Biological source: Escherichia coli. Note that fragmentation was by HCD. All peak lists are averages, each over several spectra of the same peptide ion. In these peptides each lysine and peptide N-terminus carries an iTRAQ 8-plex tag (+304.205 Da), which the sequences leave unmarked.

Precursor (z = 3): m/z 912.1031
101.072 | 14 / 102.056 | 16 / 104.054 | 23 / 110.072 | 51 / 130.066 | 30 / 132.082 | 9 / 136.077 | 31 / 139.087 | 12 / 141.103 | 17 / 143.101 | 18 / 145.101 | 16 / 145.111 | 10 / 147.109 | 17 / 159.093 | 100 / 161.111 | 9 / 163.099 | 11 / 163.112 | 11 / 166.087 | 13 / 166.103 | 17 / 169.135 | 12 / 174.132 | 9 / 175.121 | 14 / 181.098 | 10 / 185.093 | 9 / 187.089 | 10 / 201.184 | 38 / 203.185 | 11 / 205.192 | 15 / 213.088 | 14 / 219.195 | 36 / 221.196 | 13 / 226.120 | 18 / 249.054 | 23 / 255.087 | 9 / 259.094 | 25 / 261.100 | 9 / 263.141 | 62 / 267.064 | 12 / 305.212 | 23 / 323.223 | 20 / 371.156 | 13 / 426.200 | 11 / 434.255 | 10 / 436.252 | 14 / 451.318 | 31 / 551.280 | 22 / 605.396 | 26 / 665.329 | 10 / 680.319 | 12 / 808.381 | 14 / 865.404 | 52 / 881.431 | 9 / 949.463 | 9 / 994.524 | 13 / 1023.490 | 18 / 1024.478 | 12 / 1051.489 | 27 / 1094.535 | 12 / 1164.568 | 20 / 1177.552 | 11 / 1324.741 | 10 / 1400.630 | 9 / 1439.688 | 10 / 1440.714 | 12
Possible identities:
- MDEQGWLMPDTTLHFHVEPF (0.99)
Molecular formula: C118[13C]7H180N29[15N]O35S2 | Theoretical neutral mass: 2733.2874 Da | Explained intensity: 44% | Backbone bonds with an ion: 10 of 19 | Source protein: Ribonuclease T (rnt, P30014) | Residues: 46-65 | Species: Escherichia coli
Fragment ions:
101.072 immonium Q
102.056 immonium E
104.054 immonium M
110.072 immonium H
159.093 immonium W
166.087 y1
263.141 y2
305.212 cleaved tag
436.252 b1
551.280 b2
665.329 internal PDTTLH
680.319 b3
808.381 b4
865.404 b5
1023.490 a6
1024.478 a6+i
1051.489 b6
1164.568 b7
1439.688 y12
1440.714 y12+i